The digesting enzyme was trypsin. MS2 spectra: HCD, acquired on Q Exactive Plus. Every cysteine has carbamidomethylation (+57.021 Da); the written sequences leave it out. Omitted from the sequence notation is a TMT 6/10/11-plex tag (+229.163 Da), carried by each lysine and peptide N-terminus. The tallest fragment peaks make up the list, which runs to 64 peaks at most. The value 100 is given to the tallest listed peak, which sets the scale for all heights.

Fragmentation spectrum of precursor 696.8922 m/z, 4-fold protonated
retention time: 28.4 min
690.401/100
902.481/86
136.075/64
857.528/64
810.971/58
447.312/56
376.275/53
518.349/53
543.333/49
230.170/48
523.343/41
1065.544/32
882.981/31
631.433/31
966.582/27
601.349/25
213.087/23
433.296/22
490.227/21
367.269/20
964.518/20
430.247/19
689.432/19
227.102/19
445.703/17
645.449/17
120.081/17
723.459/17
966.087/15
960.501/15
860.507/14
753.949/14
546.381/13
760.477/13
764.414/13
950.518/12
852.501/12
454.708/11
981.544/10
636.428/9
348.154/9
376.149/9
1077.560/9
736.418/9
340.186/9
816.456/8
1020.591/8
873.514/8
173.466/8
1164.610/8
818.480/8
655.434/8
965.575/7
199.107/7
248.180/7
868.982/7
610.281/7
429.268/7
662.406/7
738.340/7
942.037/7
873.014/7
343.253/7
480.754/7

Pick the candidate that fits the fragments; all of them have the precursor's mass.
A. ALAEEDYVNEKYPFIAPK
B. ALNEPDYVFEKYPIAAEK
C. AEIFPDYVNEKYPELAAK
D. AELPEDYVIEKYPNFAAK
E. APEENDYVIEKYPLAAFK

Option: C; peptide: AEIFPDYVNEKYPELAAK. b and y ions that find a matching peak: 1 for A, 9 for B, 22 for C, 5 for D and 2 for E.

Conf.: 99%
Peaks accounted for:
y1 376.275
y2 447.312
y3 518.349
y4 631.433
y5 760.477
y6 857.528
y6(2+) 429.268
y7 1020.591
y8(2+) 689.432
y9(2+) 753.949
y10(2+) 810.971
y11(2+) 860.507
y12(2+) 942.037
b2 430.247
b3 543.333
b4 690.401
b6 902.481
b7 1065.544
b8 1164.610
b11(2+) 882.981
b12(2+) 964.518
b14(2+) 1077.560
a4 662.406
int PE-CO 199.107
int PD 213.087
int PE 227.102
int PEL 340.186
int PDY 376.149
int NEK 601.349
int NEKY 764.414
imm. F 120.081
imm. Y 136.075
intact tag 230.170